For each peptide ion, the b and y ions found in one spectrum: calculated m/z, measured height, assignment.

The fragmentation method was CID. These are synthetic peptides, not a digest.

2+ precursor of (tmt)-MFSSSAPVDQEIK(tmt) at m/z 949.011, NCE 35
361.211 : 13.0 b1
376.276 : 55.0 y1
480.782 : 6.0 y6^2
489.360 : 27.0 y2
508.279 : 18.0 b2
529.308 : 1.0 y7^2
564.827 : 20.0 y8^2
595.311 : 18.0 b3
618.402 : 11.0 y3
682.343 : 16.0 b4
695.375 : 7.0 y11^2
746.461 : 100.0 y4
768.909 : 2.0 y12^2
769.375 : 32.0 b5
840.412 : 80.0 b6
861.488 : 17.0 y5
937.465 : 2.0 b7
960.556 : 1.0 y6
1036.533 : 10.0 b8
1057.609 : 91.0 y7
1128.646 : 22.0 y8
1151.560 : 83.0 b9
1215.678 : 20.0 y9
1279.619 : 7.0 b10
1302.710 : 14.0 y10
1389.742 : 12.0 y11
1408.662 : 17.0 b11
1521.746 : 42.0 b12
1536.811 : 14.0 y12

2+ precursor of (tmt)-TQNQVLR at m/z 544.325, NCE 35
175.119 : 33.0 y1
258.169 : 2.0 y4^2
288.203 : 8.0 y2
315.190 : 1.0 y5^2
331.218 : 16.0 b1
379.219 : 5.0 y6^2
387.271 : 9.0 y3
459.276 : 30.0 b2
515.330 : 20.0 y4
573.319 : 16.0 b3
629.373 : 21.0 y5
701.378 : 75.0 b4
757.432 : 29.0 y6
800.446 : 100.0 b5
913.530 : 88.0 b6

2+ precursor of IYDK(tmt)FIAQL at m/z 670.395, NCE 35
260.160 : 4.0 y2
331.198 : 6.0 y3
392.182 : 1.0 b3
444.282 : 2.0 y4
448.758 : 2.0 b5^2
505.300 : 5.0 b6^2
532.321 : 6.0 y7^2
540.818 : 5.0 b7^2
591.350 : 12.0 y5
604.847 : 100.0 b8^2
613.853 : 11.0 y8^2
749.440 : 4.0 b4
896.508 : 6.0 b5
948.608 : 1.0 y6
1009.592 : 23.0 b6
1063.635 : 2.0 y7
1080.629 : 15.0 b7

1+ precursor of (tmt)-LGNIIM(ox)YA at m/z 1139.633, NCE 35
343.254 : 3.0 b1
400.154 : 4.0 y3
513.238 : 2.0 y4
514.319 : 35.0 b3
626.322 : 2.0 y5
627.403 : 65.0 b4
740.365 : 100.0 y6
797.386 : 2.0 y7
887.522 : 42.0 b6
1050.586 : 55.0 b7

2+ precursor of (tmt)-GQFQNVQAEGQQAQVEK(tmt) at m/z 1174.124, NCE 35
376.276 : 24.0 y1
415.250 : 14.0 b2
505.318 : 32.0 y2
562.319 : 16.0 b3
604.387 : 29.0 y3
690.377 : 36.0 b4
732.445 : 22.0 y4
803.482 : 40.0 y5
804.420 : 92.0 b5
903.489 : 77.0 b6
931.541 : 24.0 y6
1031.032 : 4.0 y16^2
1031.547 : 83.0 b7
1059.600 : 12.0 y7
1102.584 : 45.0 b8
1116.621 : 100.0 y8
1231.627 : 76.0 b9
1245.664 : 39.0 y9
1288.648 : 13.0 b10
1316.701 : 59.0 y10
1416.707 : 27.0 b11
1444.759 : 38.0 y11
1543.828 : 20.0 y12
1544.766 : 31.0 b12
1615.803 : 17.0 b13
1657.871 : 18.0 y13
1743.861 : 19.0 b14
1785.929 : 6.0 y14
1842.930 : 16.0 b15
1932.998 : 7.0 y15
1971.972 : 22.0 b16

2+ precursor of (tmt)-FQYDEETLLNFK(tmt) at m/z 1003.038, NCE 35
376.276 : 34.9 y1
377.239 : 23.8 b1
505.297 : 25.4 b2
523.344 : 30.2 y2
611.848 : 3.2 y8^2
637.387 : 44.4 y3
668.361 : 14.3 b3
669.361 : 7.9 y9^2
750.471 : 34.9 y4
783.387 : 100.0 b4
814.922 : 4.8 y11^2
863.555 : 30.2 y5
912.430 : 38.1 b5
964.603 : 36.5 y6
1041.473 : 30.2 b6
1093.646 : 19.0 y7
1142.520 : 20.6 b7
1222.688 : 76.2 y8
1255.604 : 34.9 b8
1337.715 : 22.2 y9
1368.688 : 42.8 b9
1482.731 : 25.4 b10
1500.778 : 23.8 y10
1628.837 : 14.3 y11
1629.800 : 28.6 b11

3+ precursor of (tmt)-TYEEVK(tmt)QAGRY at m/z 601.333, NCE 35
331.218 : 6.7 b1
395.204 : 6.7 y3
466.241 : 33.3 y4
494.281 : 13.3 b2
525.817 : 100.0 y7^2
590.338 : 40.0 y8^2
594.299 : 20.0 y5
604.850 : 13.3 b6^2
623.324 : 33.3 b3
654.859 : 20.0 y9^2
668.879 : 60.0 b7^2
704.398 : 40.0 b8^2
732.909 : 40.0 b9^2
736.391 : 53.3 y10^2
752.366 : 46.7 b4
851.435 : 6.7 b5

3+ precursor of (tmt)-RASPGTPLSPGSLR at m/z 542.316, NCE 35
175.119 : 9.0 y1
193.639 : 1.5 b1^2
229.158 : 3.0 b2^2
265.158 : 11.9 y5^2
272.674 : 9.0 b3^2
288.203 : 1.5 y2
308.674 : 6.0 y6^2
349.711 : 13.4 b5^2
375.235 : 4.5 y3
386.271 : 43.3 b1
400.235 : 52.2 b6^2
413.743 : 47.8 y8^2
432.257 : 20.9 y4
448.761 : 25.4 b7^2
457.308 : 1.5 b2
464.267 : 3.0 y9^2
492.777 : 3.0 y10^2
505.303 : 82.1 b8^2
529.309 : 98.5 y5
548.819 : 16.4 b9^2
597.346 : 3.0 b10^2
616.341 : 100.0 y6
625.856 : 10.4 b11^2
641.393 : 1.5 b4
669.372 : 34.3 b12^2
698.415 : 9.0 b5
725.914 : 11.9 b13^2
729.425 : 29.9 y7
799.462 : 46.3 b6
826.478 : 59.7 y8
927.526 : 3.0 y9
984.547 : 1.5 y10
1009.599 : 4.5 b8
1081.600 : 4.5 y11
1096.631 : 3.0 b9

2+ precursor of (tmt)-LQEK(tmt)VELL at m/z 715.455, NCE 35
245.186 : 2.0 y2
343.254 : 7.0 b1
374.229 : 3.0 y3
471.313 : 17.0 b2
479.310 : 12.0 b4^2
528.845 : 17.0 b5^2
544.332 : 2.0 y7^2
593.366 : 72.0 b6^2
600.355 : 8.0 b3
649.908 : 100.0 b7^2
830.555 : 8.0 y5
957.613 : 1.0 b4
959.597 : 4.0 y6
1056.682 : 1.0 b5
1087.656 : 11.0 y7

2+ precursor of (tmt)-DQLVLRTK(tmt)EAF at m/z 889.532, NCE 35
345.197 : 29.0 b1
473.256 : 4.0 b2
586.340 : 7.0 b3
653.408 : 2.0 y9^2
685.408 : 10.0 b4
706.953 : 11.0 b8^2
717.438 : 100.0 y10^2
723.424 : 4.0 y4
771.474 : 43.0 b9^2
798.492 : 14.0 b5
806.993 : 44.0 b10^2
824.472 : 7.0 y5
954.593 : 3.0 b6
980.573 : 3.0 y6
1055.641 : 2.0 b7
1093.657 : 37.0 y7
1192.725 : 4.0 y8
1305.809 : 2.0 y9
1433.868 : 21.0 y10

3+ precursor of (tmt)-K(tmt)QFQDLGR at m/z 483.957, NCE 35
175.119 : 5.0 y1
230.629 : 3.0 y4^2
294.218 : 3.0 b1^2
345.224 : 50.0 y3
358.247 : 5.0 b2^2
431.781 : 4.0 b3^2
432.222 : 3.0 y7^2
460.251 : 1.0 y4
495.810 : 3.0 b4^2
553.324 : 100.0 b5^2
587.428 : 1.0 b1
588.310 : 2.0 y5
609.866 : 9.0 b6^2
638.377 : 14.0 b7^2
735.378 : 2.0 y6
863.437 : 1.0 y7